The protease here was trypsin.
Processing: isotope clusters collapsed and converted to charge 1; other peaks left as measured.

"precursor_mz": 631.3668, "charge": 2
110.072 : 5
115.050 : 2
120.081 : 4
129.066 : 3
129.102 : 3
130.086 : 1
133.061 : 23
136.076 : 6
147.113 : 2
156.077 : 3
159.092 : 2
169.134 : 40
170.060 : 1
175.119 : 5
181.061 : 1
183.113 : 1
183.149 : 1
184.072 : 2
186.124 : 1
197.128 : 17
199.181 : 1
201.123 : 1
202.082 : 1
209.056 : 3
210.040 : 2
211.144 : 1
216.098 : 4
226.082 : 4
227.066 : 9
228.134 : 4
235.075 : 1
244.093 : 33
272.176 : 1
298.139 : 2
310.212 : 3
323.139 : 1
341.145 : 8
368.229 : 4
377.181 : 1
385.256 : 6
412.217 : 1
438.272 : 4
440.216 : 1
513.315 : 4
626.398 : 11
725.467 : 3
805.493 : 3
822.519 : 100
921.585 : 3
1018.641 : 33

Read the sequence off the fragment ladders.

For the precursor at m/z 631.3668 in charge state 2+, the neutral mass is 1260.719 Da.

y ladder as read from the C-terminus, with water plus a proton (19.018) as the base:
y1 175.119: +156.101 = R
y3 385.256: +210.137 = maybe L/I + P; order not shown
y4 513.315: +128.059 = Q
y5 626.398: +113.083 = L/I
y6 725.467: +99.069 = V
y7 822.519: +97.052 = P
y8 921.585: +99.066 = V
y9 1018.641: +97.056 = P
Remainder from the last y ion to MH+: 243.09 = maybe D + Q, or E + N, or G + W; order not shown

b ladder from the N-terminus, baseline proton = 1.007:
b2 244.093: +243.086 = maybe D + Q, or E + N, or G + W; order not shown
b3 341.145: +97.052 = P
b4 440.216: +99.071 = V

These singly charged ions give only part of the sequence: <gap 243.086>PVPVLQ<gap 210.137>R. Read L as L or I.

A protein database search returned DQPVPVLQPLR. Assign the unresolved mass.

DQ weighs 243.086, for the gap of 243.086.
PL weighs 210.137, for the gap of 210.137.
Peptide mass: 1260.719 Da (calculated).

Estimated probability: 0.99
Marked peaks: y1 = 175.119 | y3 = 385.256 | y4 = 513.315 | y5 = 626.398 | y6 = 725.467 | y7 = 822.519 | y8 = 921.585 | y9 = 1018.641 | b2 = 244.093 | b3 = 341.145 | b4 = 440.216 | y3-NH3 = 368.229 | y7-NH3 = 805.493 | b2-H2O = 226.082 | b2-NH3 = 227.066 | a2 = 216.098 | a4 = 412.217 | internal PV-CO = 169.134 | internal PL-CO = 183.149 | internal PV = 197.128 | internal PL = 211.144 | internal PVL = 310.212 | internal PVLQ = 438.272